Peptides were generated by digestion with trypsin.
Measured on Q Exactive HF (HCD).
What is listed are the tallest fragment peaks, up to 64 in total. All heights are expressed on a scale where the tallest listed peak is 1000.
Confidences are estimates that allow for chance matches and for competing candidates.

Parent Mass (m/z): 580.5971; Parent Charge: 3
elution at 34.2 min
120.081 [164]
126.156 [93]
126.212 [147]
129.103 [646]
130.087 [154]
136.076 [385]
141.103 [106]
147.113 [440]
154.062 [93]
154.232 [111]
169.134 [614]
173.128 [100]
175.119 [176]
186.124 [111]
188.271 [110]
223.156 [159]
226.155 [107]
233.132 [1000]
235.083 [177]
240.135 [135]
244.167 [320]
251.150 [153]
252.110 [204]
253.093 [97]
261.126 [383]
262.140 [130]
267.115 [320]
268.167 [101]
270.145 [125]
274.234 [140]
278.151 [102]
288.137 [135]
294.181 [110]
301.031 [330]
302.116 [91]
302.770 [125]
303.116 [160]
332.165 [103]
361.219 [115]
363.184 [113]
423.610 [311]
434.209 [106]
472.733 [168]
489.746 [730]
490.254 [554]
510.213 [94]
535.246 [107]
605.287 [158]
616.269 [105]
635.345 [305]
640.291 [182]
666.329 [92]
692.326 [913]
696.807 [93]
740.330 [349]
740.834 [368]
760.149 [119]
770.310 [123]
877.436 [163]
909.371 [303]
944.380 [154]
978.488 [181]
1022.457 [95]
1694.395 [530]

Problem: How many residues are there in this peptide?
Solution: The peptide is 15 residues long.

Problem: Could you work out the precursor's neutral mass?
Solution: M = (m/z − 1.00728) × 3 = 1738.769 Da.

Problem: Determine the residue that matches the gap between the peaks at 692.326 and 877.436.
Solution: Delta = 185.110; match: lysine (K) with carbamidomethylation (residue mass 185.116).

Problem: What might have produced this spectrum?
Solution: M(+15.99)LAEDADTK(+57.02)SDEVSR
Probability: 0.90
Could also be: -

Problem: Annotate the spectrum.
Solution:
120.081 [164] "none"
126.156 [93] "none"
126.212 [147] "none"
129.103 [646] "none"
130.087 [154] "none"
136.076 [385] "none"
141.103 [106] "none"
147.113 [440] "none"
154.062 [93] "none"
154.232 [111] "none"
169.134 [614] "none"
173.128 [100] "none"
175.119 [176] "y_1"
186.124 [111] "none"
188.271 [110] "none"
223.156 [159] "none"
226.155 [107] "none"
233.132 [1000] "a_2"
235.083 [177] "none"
240.135 [135] "none"
244.167 [320] "none"
251.150 [153] "none"
252.110 [204] "none"
253.093 [97] "none"
261.126 [383] "b_2"
262.140 [130] "none"
267.115 [320] "none"
268.167 [101] "b_3-CH4SO"
270.145 [125] "none"
274.234 [140] "none"
278.151 [102] "none"
288.137 [135] "none"
294.181 [110] "none"
301.031 [330] "none"
302.116 [91] "none"
302.770 [125] "none"
303.116 [160] "none"
332.165 [103] "b_3"
361.219 [115] "y_3"
363.184 [113] "none"
423.610 [311] "none"
434.209 [106] "none"
472.733 [168] "none"
489.746 [730] "y_8^2"
490.254 [554] "none"
510.213 [94] "none"
535.246 [107] "none"
605.287 [158] "y_5"
616.269 [105] "none"
635.345 [305] "none"
640.291 [182] "y_11^2"
666.329 [92] "none"
692.326 [913] "y_6"
696.807 [93] "none"
740.330 [349] "y_13^2"
740.834 [368] "y_13^2 13C"
760.149 [119] "none"
770.310 [123] "none"
877.436 [163] "y_7"
909.371 [303] "none"
944.380 [154] "none"
978.488 [181] "y_8"
1022.457 [95] "none"
1694.395 [530] "none"

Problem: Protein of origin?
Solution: Tropomyosin-2 (Tm2, P09491), residues 153 to 167.

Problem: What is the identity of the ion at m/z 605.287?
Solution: Ion y_5 is the peak at m/z 605.287: the last 5 residues (DEVSR), charge 1+.

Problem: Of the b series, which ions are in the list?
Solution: b2 and b3.

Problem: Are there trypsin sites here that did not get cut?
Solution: None were missed.